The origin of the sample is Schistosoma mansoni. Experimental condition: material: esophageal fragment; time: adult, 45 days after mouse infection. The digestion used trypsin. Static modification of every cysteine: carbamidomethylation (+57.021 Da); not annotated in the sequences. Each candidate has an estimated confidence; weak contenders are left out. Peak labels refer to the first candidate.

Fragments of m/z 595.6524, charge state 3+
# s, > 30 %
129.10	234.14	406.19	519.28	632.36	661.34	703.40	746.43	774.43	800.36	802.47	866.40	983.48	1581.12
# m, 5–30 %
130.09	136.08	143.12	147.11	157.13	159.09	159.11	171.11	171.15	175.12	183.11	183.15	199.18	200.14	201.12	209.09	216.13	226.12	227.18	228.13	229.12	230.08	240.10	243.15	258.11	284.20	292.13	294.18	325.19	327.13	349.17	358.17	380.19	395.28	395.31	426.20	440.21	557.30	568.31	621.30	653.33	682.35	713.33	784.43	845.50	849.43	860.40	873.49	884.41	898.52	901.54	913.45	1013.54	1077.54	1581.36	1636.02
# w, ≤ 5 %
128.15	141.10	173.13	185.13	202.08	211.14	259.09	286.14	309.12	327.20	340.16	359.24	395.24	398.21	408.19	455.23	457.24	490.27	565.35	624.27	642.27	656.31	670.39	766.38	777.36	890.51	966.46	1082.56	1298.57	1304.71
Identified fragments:
mz,ion
147.11,y(1)+ +K
234.14,y(2)+ +S
349.17,y(3)+ +D
406.19,y(4)+ +G
519.28,y(5)+ +L
632.36,y(6)+ +L
703.40,y(7)+ +A
802.47,y(8)+ +V
901.54,y(9)+ +V
243.15,b(2)+ +NK
358.17,b(3)+ +D
455.23,b(4)+ +P
568.31,b(5)+ +L
682.35,b(6)+ +N
884.41,b(8)+ +DS
983.48,b(9)+ +V
1082.56,b(10)+ +V
129.10,y(1)-H2O+
130.09,y(1)-NH3+
216.13,y(2)-H2O+
226.12,b(2)-NH3+
340.16,b(3)-H2O+
866.40,b(8)-H2O+
966.46,b(9)-NH3+
143.12,int VA-CO
157.13,int AL-CO
171.11,int VA
183.15,int PL-CO
185.13,int AL
199.18,int LL-CO
200.14,int LN-CO
202.08,int ND-CO
211.14,int PL
227.18,int LL
228.13,int LN
230.08,int ND
284.20,int VAL
286.14,int LGD
325.19,int PLN
440.21,int DPLN
Top candidate: NKDPLNDSVVALLGDSK (almost certain)
Chemical formula: C76H129N21O28; Mass error: +2.1 ppm; Explained intensity: 55%; Bonds covered: 14 of 16; Precursor neutral mass: 1783.935 Da